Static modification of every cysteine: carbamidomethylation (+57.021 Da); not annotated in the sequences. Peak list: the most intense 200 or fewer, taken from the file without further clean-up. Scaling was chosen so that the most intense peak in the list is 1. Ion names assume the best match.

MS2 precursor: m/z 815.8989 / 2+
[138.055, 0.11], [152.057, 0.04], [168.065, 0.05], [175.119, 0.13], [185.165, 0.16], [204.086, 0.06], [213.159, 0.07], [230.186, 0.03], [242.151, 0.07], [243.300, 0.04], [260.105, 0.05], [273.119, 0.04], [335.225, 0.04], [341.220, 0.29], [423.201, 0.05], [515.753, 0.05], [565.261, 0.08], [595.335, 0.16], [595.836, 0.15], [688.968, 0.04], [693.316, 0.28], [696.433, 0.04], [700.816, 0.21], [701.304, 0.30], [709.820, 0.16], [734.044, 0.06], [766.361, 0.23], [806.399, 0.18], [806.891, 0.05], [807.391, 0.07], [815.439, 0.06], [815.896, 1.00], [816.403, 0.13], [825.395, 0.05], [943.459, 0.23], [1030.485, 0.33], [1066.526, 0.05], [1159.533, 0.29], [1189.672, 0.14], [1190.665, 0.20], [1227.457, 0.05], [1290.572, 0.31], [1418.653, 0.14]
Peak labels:
  175.12 y1
  565.26 y5
  693.32 y6
  806.40 y7
  943.46 y8
  1030.49 y9
  515.75 y9^2
  1159.53 y10
  1290.57 y11
  709.82 y12^2
  766.36 y13^2
  213.16 b2
  341.22 b3
  825.40 b7
  1066.53 b9
  273.12 y2-NH3
  700.82 y12-H2O^2
  701.30 y12-NH3^2
  185.17 a2
  807.39 precursor-NH3^2
  815.90 precursor^2
  242.15 internal LQ
  260.11 internal QM
  816.40 precursor^2 M+1
Putative peptide: VLQMESHIQSTSDR
Reliability: firm
Modified residues: none
Precursor mass error: +3.2 ppm
Protein match: Importin subunit beta-1 (KPNB1, Q14974)
Species: Homo sapiens
Precursor neutral mass: 1629.783 Da

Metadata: Source species: Homo sapiens. Lysis, acetone precipitation, two-step trypsin digestion; some samples high-pH fractionated; nano-LC (100 cm column, 3 h gradient) on Orbitrap, data-dependent HCD; MaxQuant SILAC (13C6 Arg/Lys) quantification. Tandem mass spectra were obtained by HCD.